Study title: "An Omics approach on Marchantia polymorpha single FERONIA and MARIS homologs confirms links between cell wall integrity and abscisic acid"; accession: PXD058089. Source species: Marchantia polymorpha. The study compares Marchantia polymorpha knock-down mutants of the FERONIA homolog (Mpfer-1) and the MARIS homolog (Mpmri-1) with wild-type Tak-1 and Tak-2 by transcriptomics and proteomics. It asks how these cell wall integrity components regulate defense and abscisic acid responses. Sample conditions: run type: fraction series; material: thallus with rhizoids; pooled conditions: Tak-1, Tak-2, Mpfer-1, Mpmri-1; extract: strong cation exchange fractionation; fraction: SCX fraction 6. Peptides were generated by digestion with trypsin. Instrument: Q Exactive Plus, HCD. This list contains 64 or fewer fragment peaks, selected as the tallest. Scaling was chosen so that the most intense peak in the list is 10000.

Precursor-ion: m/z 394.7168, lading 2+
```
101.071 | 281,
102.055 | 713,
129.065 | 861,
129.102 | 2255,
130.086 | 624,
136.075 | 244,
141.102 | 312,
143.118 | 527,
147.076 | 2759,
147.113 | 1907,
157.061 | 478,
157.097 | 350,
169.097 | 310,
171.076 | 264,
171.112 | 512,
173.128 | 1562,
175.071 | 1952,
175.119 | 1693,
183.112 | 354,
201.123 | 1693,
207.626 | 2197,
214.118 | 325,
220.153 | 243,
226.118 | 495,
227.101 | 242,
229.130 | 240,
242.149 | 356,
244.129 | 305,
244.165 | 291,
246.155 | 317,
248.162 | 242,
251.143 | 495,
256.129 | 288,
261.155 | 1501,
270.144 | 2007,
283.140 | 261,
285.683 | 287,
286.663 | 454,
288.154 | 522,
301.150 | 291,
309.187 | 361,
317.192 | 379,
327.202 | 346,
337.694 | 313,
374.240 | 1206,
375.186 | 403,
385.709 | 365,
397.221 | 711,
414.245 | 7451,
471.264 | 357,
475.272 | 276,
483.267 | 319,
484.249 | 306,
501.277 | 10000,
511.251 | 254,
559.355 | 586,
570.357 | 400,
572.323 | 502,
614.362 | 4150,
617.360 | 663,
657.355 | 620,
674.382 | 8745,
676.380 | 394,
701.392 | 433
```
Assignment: SSISPAAR
How sure: very strong
Modified residues: none; Chemical formula: C32H57N11O12; Theoretical neutral mass: 787.4188 Da; Bond coverage: 7 of 7; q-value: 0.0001; Neutral mass: 787.419 Da; Residues the ladder does not order: none
Identified fragments: y_1 +R at 175.119, y_2 +A at 246.155, y_3 +A at 317.192, y_4 +P at 414.245, y_4^2 at 207.626, y_5 +S at 501.277, y_5^2 at 251.143, y_6 +I at 614.362, y_7 +S at 701.392, b_2 +SS at 175.071, b_3 +I at 288.154, b_4 +S at 375.186, y_2-NH3 at 229.130, y_4-NH3 at 397.221, y_5-H2O at 483.267, y_5-NH3 at 484.249, b_2-H2O at 157.061, b_3-H2O at 270.144, a_2 at 147.076, precursor-H2O^2 at 385.709, internal PA-CO at 141.102, internal PA at 169.097, internal SI-CO at 173.128, internal SI-H2O at 183.112, internal SI at 201.123, internal SPA at 256.129